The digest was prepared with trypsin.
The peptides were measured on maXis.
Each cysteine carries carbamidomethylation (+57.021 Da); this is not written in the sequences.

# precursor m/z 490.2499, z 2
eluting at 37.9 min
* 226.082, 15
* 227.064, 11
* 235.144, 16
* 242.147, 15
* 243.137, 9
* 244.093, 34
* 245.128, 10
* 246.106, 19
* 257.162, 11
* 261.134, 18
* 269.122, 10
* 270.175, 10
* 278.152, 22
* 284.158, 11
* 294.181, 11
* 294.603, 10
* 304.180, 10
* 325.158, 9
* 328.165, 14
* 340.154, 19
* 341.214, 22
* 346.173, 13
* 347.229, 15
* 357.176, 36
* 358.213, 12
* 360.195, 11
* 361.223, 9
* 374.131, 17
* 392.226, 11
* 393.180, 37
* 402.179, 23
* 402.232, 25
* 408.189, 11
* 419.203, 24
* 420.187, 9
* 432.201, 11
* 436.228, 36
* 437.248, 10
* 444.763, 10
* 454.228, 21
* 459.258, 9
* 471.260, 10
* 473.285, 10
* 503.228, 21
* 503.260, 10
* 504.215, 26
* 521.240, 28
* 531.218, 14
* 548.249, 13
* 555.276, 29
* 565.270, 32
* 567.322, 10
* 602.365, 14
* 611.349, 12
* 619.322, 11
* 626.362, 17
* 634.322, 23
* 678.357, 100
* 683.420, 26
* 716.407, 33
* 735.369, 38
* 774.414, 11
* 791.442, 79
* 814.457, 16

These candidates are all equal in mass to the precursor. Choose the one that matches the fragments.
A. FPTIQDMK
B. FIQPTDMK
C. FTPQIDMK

A, peptide FPTIQDMK. Ion types: b and y; matched: 8 for A, 2 for B and 4 for C.

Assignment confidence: 0.99
Fragment ions: 245.128 b2, 278.152 y2, 328.165 b3-H2O, 346.173 b3, 393.180 y3, 459.258 b4, 503.228 y4-H2O, 504.215 y4-NH3, 521.240 y4, 634.322 y5, 735.369 y6